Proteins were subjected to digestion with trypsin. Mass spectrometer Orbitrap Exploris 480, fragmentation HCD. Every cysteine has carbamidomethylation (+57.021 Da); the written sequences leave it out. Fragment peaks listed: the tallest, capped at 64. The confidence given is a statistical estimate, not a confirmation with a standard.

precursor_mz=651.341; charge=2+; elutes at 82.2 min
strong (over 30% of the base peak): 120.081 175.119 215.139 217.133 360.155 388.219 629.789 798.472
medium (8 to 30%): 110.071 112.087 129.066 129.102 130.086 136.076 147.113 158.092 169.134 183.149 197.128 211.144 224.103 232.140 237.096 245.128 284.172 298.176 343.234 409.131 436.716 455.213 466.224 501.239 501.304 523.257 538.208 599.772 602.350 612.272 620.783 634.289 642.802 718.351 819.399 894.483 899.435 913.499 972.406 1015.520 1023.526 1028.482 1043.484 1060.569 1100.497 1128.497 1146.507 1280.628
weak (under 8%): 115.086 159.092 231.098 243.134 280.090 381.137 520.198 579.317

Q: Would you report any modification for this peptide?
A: The answer is no.

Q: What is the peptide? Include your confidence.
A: GSPFDPVTLPSGK
Estimated confidence: 0.99

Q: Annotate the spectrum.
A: 120.081: imm(F), 129.102: y1-H2O+, 130.086: y1-NH3+, 147.113: y1+, 224.103: b3-H2O+, 298.176: int. PVT, 360.155: int. PFD, 388.219: y4+, 501.304: y5+, 579.317: y11++, 602.350: y6+, 798.472: y8+, 913.499: y9+, 1060.569: y10+

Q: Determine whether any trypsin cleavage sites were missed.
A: No, none.

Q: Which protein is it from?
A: Malic enzyme (ME1, B8Y898), residues 433 to 445.